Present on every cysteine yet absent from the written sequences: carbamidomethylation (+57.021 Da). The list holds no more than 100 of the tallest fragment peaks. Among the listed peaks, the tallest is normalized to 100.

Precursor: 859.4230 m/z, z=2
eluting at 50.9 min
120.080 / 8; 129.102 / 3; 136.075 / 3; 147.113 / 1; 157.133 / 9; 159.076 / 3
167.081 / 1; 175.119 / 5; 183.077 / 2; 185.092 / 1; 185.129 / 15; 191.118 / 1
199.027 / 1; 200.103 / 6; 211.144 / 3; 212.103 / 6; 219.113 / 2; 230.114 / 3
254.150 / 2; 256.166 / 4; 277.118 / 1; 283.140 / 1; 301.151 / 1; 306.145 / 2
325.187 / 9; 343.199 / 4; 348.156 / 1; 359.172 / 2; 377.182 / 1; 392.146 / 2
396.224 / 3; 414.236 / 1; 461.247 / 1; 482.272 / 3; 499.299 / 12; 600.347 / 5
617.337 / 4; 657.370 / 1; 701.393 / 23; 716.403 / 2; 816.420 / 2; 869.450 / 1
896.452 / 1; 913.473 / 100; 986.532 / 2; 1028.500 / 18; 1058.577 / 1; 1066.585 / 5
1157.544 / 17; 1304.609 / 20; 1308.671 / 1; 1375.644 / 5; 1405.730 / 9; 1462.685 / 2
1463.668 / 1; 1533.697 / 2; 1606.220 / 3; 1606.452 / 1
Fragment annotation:
y8	913.47
y6	701.39
y11	1304.61
y9	1028.50
y10	1157.54
b2	185.13
y4	499.30
a2	157.13
b4-H2O	325.19
F immonium	120.08
int PN	212.10
y1	175.12
y12	1375.64
y5	600.35
b3	256.17
b4	343.20
int ASA	230.11
int AS	159.08
y4-NH3	482.27
b5-H2O	396.22
int FED	392.15
y7	816.42
int AF	219.11
y13	1462.69
int SAF	306.15
y8-NH3	896.45
int AF-CO	191.12
b5	414.24
int AFE	348.16
int FE	277.12
int ASAF	377.18
Candidate: ALASAFEDPDTTPNLR
ID confidence: 0.99
PTMs: none | Molecular formula: C74H116N20O27 | Theoretical neutral mass: 1716.8319 Da | Precursor mass error: -0.3 ppm | Share of listed intensity explained: 82% | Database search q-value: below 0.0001 | Protein: Putative ran gtpase-activating protein (G4VD08) | Residues: 274-289 | Species: Schistosoma mansoni | Observed mass: 1716.831 Da | Stretches of unproven order: A1-L2, P13-L15

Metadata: Derived from Schistosoma mansoni. Sample conditions: material: esophageal fragment; time: adult, 45 days after mouse infection. Enzymatic digestion was performed using trypsin.